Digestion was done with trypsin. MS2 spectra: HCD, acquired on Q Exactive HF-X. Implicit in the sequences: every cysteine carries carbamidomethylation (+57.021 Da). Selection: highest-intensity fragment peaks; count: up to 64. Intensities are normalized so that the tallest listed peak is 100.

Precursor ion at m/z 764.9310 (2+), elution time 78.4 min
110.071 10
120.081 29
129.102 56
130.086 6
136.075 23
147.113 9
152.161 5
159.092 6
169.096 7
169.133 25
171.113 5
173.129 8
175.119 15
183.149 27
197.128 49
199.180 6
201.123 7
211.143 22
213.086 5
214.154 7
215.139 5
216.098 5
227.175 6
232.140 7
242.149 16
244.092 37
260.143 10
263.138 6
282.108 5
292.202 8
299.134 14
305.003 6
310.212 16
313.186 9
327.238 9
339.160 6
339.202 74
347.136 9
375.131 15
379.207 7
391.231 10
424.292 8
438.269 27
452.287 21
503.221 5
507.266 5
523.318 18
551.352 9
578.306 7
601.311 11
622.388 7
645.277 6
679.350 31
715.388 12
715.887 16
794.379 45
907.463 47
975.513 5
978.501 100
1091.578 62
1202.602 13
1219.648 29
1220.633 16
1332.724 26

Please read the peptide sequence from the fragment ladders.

The precursor has m/z 764.9310 and charge 2+, which gives a neutral mass of 1527.847 Da.

Here is the y series, read from the C-terminus and starting from water plus a proton (19.018):
y1 175.119: +156.101 = R
y2 232.140: +57.021 = G
y3 379.207: +147.067 = F
y4 507.266: +128.059 = Q
y5 578.306: +71.040 = A
y6 679.350: +101.044 = T
y7 794.379: +115.029 = maybe D
y8 907.463: +113.084 = L/I
y9 978.501: +71.038 = A
y10 1091.578: +113.077 = L/I
y11 1219.648: +128.070 = Q
y12 1332.724: +113.076 = L/I
Between the last y ion and the whole peptide (MH+): 196.13 = a gap (could be P + V, in either order)

Here is the b series, read from the N-terminus and starting from a proton (1.007):
b2 197.128: +196.121 = a gap (could be P + V, in either order)
b3 310.212: +113.084 = L/I
b4 438.269: +128.057 = Q
b5 551.352: +113.083 = L/I
b6 622.388: +71.036 = A

What the steps support is (196.121 Da)LQLAL(115.029 Da)TAQFGR; they leave the rest open. L is written for L/I.

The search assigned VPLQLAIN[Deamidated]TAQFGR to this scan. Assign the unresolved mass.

- VP: calculated 196.121, observed 196.121
- N[Deamidated]: calculated 115.027, observed 115.029
Whole peptide: calculated 1527.841 Da, measured 1527.847.

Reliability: very high
Fragment assignments:
m/z 120.081: Imm-F
m/z 169.133: a2
m/z 175.119: y1
m/z 183.149: int PL-28
m/z 197.128: b2
m/z 211.143: int PL
m/z 214.154: int LQ-28
m/z 232.140: y2
m/z 242.149: int LQ
m/z 292.202: b3-18
m/z 310.212: b3
m/z 313.186: int QLA
m/z 339.202: int PLQ
m/z 379.207: y3
m/z 438.269: b4
m/z 452.287: int PLQL
m/z 507.266: y4
m/z 551.352: b5
m/z 578.306: y5
m/z 601.311: y11-18^2+
m/z 622.388: b6
m/z 679.350: y6
m/z 715.388: y13^2+
m/z 715.887: y13^2+ isotope
m/z 794.379: y7
m/z 907.463: y8
m/z 978.501: y9
m/z 1091.578: y10
m/z 1202.602: y11-17
m/z 1219.648: y11
m/z 1332.724: y12